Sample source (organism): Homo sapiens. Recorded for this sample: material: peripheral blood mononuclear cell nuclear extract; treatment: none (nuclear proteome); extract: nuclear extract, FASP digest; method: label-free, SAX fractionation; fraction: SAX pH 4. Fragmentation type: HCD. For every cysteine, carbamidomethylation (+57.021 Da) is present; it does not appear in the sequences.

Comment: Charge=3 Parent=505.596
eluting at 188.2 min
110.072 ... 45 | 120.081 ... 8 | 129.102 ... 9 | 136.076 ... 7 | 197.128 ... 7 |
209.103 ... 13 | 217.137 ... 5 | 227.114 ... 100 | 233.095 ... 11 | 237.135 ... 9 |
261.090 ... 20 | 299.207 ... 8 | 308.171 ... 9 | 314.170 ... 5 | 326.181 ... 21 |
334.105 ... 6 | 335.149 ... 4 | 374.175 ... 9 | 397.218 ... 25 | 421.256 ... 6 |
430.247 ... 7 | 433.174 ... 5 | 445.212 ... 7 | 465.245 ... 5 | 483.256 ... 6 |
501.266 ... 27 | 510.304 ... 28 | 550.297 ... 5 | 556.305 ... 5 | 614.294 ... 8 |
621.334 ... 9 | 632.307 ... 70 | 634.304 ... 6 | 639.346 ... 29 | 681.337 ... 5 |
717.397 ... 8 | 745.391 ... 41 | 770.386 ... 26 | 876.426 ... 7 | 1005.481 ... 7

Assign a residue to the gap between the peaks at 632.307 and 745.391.
Gap: 113.084 | Match: leucine or isoleucine (L/I) | Residue mass: 113.084

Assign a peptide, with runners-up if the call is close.
#1 KAVSDMIMELAVHA, probability 0.99

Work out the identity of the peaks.
227.114 → y2
326.181 → y3
397.218 → y4
510.304 → y5
639.346 → y6
770.386 → y7
299.207 → b3
501.266 → b5
632.307 → b6
745.391 → b7
876.426 → b8
1005.481 → b9
209.103 → y2-H2O
308.171 → y3-H2O
621.334 → y6-H2O
483.256 → b5-H2O
614.294 → b6-H2O
717.397 → a7
233.095 → int ME-CO
237.135 → int VH
261.090 → int ME
314.170 → int ELA
334.105 → int SDM
374.175 → int IME
421.256 → int LAVH
433.174 → int VSDM
445.212 → int MELA
110.072 → immonium H

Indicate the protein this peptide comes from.
Structural maintenance of chromosomes protein 3 (SMC3, Q9UQE7), residues 1155 to 1168.

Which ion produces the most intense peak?
mz=227.114; ion=y2; description=the last 2 residues (HA), charge 1+